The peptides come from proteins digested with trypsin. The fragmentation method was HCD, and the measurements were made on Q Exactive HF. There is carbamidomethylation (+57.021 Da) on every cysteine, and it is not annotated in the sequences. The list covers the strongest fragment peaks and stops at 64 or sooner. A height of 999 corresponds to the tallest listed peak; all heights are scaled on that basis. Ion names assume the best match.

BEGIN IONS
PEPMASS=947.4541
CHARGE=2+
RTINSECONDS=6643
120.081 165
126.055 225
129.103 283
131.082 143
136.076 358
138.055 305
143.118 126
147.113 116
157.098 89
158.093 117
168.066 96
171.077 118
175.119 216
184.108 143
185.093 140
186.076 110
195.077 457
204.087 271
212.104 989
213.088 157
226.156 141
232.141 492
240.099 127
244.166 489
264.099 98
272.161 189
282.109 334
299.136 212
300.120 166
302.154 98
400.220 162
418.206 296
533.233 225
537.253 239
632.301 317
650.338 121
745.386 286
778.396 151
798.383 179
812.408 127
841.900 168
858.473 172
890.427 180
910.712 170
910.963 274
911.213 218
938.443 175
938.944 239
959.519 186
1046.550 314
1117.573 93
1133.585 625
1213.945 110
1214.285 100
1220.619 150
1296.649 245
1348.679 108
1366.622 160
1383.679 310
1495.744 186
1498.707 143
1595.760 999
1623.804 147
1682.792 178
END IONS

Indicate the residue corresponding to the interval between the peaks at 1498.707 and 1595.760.
The difference is 97.053, which corresponds to proline (P), residue mass 97.053.

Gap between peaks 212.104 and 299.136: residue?
The separation is 87.032, consistent with serine (S) at residue mass 87.032.

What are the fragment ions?
y1 +R at 175.119, y2 +G at 232.141, y4 +AD at 418.206, y5 +D at 533.233, y6 +V at 632.301, y7 +I at 745.386, y8 +L at 858.473, y9 +T at 959.519, y10 +S at 1046.550, y11 +S at 1133.585, y12 +Y at 1296.649, y13 +S at 1383.679, y14 +D at 1498.707, y15 +P at 1595.760, y15^2 at 798.383, y16 +S at 1682.792, y16^2 at 841.900, y17^2 +P at 890.427, b2 +NP at 212.104, b3 +S at 299.136, y1-NH3 at 158.093, b2-NH3 at 195.077, b3-NH3 at 282.109, a2 at 184.108, p-H2O^2 at 938.443, internal PS-CO at 157.098, internal PS at 185.093, internal PD at 213.088, internal SPD at 300.120, immonium Y at 136.076, p-H2O^2+i at 938.944

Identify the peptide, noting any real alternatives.
1. NPSPDSYSSTLIVDADGR	confident

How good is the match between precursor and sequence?
Calculated m/z 947.4449 implies an error of +9.7 ppm.

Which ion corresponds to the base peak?
m/z 1595.760 is identified as y15, representing the last 15 residues (PDSYSSTLIVDADGR), charge 1+.